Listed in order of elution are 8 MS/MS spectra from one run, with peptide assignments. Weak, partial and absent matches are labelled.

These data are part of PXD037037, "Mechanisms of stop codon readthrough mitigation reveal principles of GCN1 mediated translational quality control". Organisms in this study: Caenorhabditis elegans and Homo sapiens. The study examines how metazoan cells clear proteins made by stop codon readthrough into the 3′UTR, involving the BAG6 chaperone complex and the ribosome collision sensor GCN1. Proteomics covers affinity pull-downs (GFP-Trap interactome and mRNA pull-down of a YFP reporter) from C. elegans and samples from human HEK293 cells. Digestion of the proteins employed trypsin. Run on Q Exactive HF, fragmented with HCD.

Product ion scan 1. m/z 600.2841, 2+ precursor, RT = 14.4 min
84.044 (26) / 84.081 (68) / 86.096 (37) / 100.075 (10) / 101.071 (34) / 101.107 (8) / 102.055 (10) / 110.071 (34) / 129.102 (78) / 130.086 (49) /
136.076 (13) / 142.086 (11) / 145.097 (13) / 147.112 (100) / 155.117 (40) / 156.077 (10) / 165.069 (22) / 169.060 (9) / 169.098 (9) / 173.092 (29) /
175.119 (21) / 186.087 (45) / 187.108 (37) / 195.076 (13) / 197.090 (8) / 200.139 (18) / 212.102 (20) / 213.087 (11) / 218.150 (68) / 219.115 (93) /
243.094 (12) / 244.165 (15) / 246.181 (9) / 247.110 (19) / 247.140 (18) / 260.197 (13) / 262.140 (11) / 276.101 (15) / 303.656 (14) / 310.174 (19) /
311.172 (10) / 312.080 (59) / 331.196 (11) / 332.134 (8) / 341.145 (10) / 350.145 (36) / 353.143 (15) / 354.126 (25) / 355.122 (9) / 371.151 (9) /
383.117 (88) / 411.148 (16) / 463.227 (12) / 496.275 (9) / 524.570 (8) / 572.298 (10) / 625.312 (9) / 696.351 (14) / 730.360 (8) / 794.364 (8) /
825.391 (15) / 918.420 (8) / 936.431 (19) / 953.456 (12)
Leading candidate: M(+15.99)VQEAEK(+58.01)YK (prob. 0.75); other (prob. 0.25)
Interpreted peaks: 147.112 y1 | 219.115 a2 | 129.102 y1-18 | 84.081 immonium K-17 | 130.086 y1-17 | 101.071 immonium Q | 84.044 immonium E-18 | 310.174 y2 | 936.431 y7-17 | 247.110 b2 | 825.391 y6 | 696.351 y5 | 136.076 immonium Y | 953.456 y7 | 311.172 b3-64 | 102.055 immonium E | 496.275 y3 | 625.312 y4 | 101.107 immonium K

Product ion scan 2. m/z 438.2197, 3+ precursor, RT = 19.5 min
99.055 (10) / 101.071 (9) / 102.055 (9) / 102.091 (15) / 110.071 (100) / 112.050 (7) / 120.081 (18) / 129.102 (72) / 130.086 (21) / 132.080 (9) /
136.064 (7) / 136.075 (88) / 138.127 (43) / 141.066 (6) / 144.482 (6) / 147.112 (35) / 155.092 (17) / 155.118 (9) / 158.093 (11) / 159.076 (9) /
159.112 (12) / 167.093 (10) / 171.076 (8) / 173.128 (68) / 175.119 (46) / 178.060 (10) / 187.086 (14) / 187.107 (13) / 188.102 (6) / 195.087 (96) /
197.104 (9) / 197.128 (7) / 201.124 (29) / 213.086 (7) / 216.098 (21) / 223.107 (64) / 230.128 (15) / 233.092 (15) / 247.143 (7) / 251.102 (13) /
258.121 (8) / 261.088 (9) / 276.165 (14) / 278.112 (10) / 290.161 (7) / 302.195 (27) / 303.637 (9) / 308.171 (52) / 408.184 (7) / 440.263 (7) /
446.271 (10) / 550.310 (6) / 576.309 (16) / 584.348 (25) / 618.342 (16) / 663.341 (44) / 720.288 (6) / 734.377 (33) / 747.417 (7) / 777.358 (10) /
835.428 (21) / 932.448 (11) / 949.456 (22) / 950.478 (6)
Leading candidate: LSYNTASNK(+58.01)TR (prob. 0.75); other (prob. 0.25)
Interpreted peaks: 136.075 immonium Y | 173.128 a2 | 175.119 y1 | 663.341 y5 | 734.377 y6 | 201.124 b2 | 835.428 y7 | 576.309 y4 | 276.165 y2 | 932.448 y8-17 | 158.093 y1-17

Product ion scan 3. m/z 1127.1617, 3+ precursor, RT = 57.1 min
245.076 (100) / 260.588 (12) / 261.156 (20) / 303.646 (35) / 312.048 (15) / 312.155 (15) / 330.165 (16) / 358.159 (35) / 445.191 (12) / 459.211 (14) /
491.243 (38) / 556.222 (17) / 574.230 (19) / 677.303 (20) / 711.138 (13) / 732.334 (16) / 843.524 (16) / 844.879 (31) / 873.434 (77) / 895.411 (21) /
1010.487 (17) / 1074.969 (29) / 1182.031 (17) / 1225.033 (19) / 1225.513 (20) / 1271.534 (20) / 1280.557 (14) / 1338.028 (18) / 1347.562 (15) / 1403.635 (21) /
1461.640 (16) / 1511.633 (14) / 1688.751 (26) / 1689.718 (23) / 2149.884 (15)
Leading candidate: DELTDLDQSNVTEETPEGEEHHPVADTENK selected as M+1 (prob. 0.80); other (prob. 0.20)
Interpreted peaks: 245.076 b2 | 873.434 y8 | 491.243 y4 | 303.646 y5^2 | 358.159 b3 | 844.879 y15^2 | 1074.969 y19^2 | 1688.751 y15 | 895.411 y16^2 | 261.156 y2 | 677.303 y6 | 1225.033 y22^2 | 574.230 b5 | 556.222 b5-18 | 1010.487 y9 | 330.165 a3 | 459.211 b4 | 1280.557 y23-17^2 | 445.191 internal TDLD

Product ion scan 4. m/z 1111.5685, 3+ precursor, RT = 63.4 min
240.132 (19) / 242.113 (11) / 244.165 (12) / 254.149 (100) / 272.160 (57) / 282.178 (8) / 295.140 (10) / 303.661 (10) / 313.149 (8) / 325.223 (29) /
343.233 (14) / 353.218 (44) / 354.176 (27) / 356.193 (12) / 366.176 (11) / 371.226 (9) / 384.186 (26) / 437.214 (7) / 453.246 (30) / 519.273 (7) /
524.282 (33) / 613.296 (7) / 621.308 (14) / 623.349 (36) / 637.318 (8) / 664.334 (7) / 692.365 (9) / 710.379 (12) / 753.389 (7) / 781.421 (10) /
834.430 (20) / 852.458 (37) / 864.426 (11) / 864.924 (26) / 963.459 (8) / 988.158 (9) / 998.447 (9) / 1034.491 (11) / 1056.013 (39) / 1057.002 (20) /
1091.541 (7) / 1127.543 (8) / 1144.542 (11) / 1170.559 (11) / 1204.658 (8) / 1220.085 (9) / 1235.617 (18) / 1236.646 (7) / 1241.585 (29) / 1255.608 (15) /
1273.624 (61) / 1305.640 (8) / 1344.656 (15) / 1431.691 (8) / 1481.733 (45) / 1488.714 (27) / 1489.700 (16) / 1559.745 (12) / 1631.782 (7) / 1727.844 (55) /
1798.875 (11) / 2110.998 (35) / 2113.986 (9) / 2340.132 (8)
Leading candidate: LASVPAGGAVAVSAAPGSAAPAAGSAPAAAEEK(+58.01)KDEK (prob. 0.70); other (prob. 0.30)
Interpreted peaks: 254.149 b3-18 | 1273.624 y11 | 272.160 b3 | 1727.844 y17 | 1481.733 y33^2 | 353.218 b4-18 | 1056.013 y22^2 | 2110.998 y22 | 453.246 internal PAGGAV | 1488.714 y14 | 354.176 internal PAGGA | 384.186 internal PGSAA | 834.430 y6 | 240.132 internal AAP | 1255.608 y27^2 | 1344.656 y12 | 343.233 a4 | 1559.745 y15 | 244.165 a3 | 864.426 y17^2 | 1034.491 y8 | 242.113 internal PGS | 1798.875 y18 | 1170.559 y25^2 | 371.226 b4 | 1220.085 y26^2 | 1204.658 b15-18 | 637.318 y11^2 | 963.459 y7 | 1431.691 y13 | 313.149 internal APGS | 2340.132 y25 | 1091.541 y23^2 | 664.334 y12-17^2 | 519.273 y4

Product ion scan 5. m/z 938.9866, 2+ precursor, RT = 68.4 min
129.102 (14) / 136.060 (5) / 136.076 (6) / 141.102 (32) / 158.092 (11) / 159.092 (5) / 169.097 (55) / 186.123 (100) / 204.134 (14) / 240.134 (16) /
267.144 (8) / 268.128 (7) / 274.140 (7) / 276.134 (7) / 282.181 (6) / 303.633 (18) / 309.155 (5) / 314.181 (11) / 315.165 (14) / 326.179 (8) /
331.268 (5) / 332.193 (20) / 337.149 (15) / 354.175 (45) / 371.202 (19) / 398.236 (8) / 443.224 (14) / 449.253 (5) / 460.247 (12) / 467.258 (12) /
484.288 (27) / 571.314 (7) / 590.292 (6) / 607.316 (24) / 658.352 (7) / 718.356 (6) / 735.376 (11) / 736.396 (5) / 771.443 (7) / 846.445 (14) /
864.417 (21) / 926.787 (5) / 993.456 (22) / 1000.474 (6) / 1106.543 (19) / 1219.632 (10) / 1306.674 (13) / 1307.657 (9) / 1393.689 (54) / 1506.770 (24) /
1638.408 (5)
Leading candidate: NAK(+57.02)ISSLLEEQFQQGK (prob. 0.70); other (prob. 0.30)
Interpreted peaks: 186.123 y2-18 | 1393.689 y12 | 354.175 b3-17 | 484.288 b4 | 1506.770 y13 | 607.316 y5 | 993.456 y8 | 864.417 y7 | 332.193 y3 | 371.202 b3 | 1106.543 y9 | 204.134 y2 | 443.224 y4-17 | 315.165 y3-17 | 846.445 y14^2 | 129.102 y1-18 | 1306.674 y11 | 467.258 b4-17 | 460.247 y4 | 735.376 y6 | 158.092 a2 | 314.181 y3-18 | 1219.632 y10 | 658.352 b6 | 771.443 b7 | 276.134 internal QF | 571.314 b5 | 590.292 y5-17 | 718.356 y6-17

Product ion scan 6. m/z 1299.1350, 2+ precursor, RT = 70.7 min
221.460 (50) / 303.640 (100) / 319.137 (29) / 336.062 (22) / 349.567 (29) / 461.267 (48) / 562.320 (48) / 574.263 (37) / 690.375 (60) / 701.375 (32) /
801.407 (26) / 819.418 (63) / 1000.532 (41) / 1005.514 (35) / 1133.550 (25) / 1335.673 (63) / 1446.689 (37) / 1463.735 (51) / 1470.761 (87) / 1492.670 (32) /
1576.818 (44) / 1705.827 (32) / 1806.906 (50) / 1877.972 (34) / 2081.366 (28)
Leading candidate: NGFSSVQATQ(+0.98)LQTTQSVEGATGSAVK (prob. 0.50); NGFSSVQATQLQTTQSVEGATGSAVK selected as M+1 (prob. 0.30); NGFSSVQ(+0.98)ATQLQTTQSVEGATGSAVK (prob. 0.05); other (prob. 0.15)
Protein: Ubiquitin-associated protein 2-like (UBAP2L, Q14157)
Location: 619-644
Species: Homo sapiens
Interpreted peaks, taking the likeliest candidate: 1335.673 y14 | 819.418 y9 | 690.375 y8 | 1463.735 y15 | 1806.906 y18 | 562.320 y6 | 461.267 y5 | 1576.818 y16 | 1446.689 b14-18 | 574.263 b6-18 | 1005.514 y11 | 1877.972 y19 | 1705.827 y17 | 319.137 b3 | 801.407 y9-18

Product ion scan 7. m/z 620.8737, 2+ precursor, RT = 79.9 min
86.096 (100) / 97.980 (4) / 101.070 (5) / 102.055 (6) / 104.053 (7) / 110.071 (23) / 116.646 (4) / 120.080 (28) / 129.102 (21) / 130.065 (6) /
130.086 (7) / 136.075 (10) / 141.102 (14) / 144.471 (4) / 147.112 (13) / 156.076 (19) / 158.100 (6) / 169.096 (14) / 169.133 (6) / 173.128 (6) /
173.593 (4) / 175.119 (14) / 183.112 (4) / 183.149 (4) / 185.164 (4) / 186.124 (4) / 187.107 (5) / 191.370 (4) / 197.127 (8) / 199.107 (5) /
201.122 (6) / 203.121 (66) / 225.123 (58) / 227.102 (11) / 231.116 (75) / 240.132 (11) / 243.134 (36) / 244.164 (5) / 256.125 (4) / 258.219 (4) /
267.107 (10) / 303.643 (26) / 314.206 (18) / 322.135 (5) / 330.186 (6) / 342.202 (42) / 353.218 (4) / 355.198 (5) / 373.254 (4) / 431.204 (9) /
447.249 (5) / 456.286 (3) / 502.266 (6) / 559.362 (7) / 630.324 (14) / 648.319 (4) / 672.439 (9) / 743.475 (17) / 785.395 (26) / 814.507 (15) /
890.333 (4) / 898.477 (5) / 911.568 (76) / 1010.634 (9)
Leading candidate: MVVPAALK(+58.01)VVR (prob. 0.75); other (prob. 0.25)
Interpreted peaks: 86.096 immonium L/I | 911.568 y8 | 231.116 b2 | 203.121 a2 | 743.475 y6 | 814.507 y7 | 175.119 y1 | 169.096 internal PA | 141.102 internal PA-28 | 240.132 internal PAA | 1010.634 y9 | 672.439 y5 | 197.127 internal VP | 104.053 immonium M | 169.133 internal VP-28 | 330.186 b3 | 373.254 y3 | 353.218 internal PAAL | 456.286 y8^2

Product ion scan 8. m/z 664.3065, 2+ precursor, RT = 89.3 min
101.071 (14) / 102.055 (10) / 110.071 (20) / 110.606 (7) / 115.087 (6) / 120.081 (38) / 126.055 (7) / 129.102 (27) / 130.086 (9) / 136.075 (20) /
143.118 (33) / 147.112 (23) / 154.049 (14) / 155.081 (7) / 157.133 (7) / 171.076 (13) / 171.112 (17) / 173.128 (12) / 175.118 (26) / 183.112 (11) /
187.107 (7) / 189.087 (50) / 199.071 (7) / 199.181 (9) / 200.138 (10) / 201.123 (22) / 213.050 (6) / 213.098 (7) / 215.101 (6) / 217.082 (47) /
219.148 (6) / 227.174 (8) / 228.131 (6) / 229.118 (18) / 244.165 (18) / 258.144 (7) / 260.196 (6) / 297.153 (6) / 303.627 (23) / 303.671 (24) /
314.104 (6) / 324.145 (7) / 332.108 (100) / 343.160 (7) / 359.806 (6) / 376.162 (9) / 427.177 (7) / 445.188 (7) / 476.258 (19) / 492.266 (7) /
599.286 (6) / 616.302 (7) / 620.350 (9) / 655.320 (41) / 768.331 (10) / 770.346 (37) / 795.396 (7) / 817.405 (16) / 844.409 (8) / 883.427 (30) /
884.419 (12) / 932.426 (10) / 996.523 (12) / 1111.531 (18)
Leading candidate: SEDLLDYGP(+15.99)FR (prob. 0.45); other (prob. 0.55)
Interpreted peaks: 332.108 b3 | 189.087 a2 | 217.082 b2 | 655.320 y5 | 120.081 immonium F | 770.346 y6 | 883.427 y7 | 175.118 y1 | 201.123 internal DL-28 | 136.075 immonium Y | 1111.531 y9 | 229.118 internal DL | 171.076 internal GP(+15.99) | 996.523 y8 | 102.055 immonium E | 199.181 internal LL-28 | 227.174 internal LL | 427.177 b4-18 | 445.188 b4 | 199.071 b2-18 | 492.266 y4 | 314.104 b3-18